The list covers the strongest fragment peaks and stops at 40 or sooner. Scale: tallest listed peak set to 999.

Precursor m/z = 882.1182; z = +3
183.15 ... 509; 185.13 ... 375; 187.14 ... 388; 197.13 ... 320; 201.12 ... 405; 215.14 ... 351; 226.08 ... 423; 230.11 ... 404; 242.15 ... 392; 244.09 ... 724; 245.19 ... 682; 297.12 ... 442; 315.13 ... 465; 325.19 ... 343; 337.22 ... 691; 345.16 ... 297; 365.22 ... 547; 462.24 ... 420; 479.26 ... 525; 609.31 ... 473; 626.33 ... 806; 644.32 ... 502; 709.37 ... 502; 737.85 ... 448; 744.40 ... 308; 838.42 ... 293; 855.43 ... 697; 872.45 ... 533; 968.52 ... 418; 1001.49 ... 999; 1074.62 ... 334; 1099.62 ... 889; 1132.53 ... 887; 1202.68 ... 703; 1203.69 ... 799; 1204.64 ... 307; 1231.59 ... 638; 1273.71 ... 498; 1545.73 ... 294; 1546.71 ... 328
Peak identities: y2+ 245.19; y10+ 1099.62; b2+ 185.13; b6+ 644.32; b8+ 872.45; b9+ 1001.49; b10+ 1132.53; b11+ 1231.59; b13++ 737.85; b14+ 1545.73; b6-H2O+ 626.33; int NEA-H2O 297.12; int NEA 315.13; int PIN 325.19; int MVN 345.16; int PGPI 365.22; int PGPIN 479.26
Suggested sequence: LASDKELDEMVNEAPGPINFTQLL 0.90
Formula: C116H186N28O40S | Mass error: +8.5 ppm | Share of listed intensity explained: 48% | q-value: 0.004

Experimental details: The sample: material: dried whole insect powder. Digested with trypsin. Spectra from Q Exactive HF.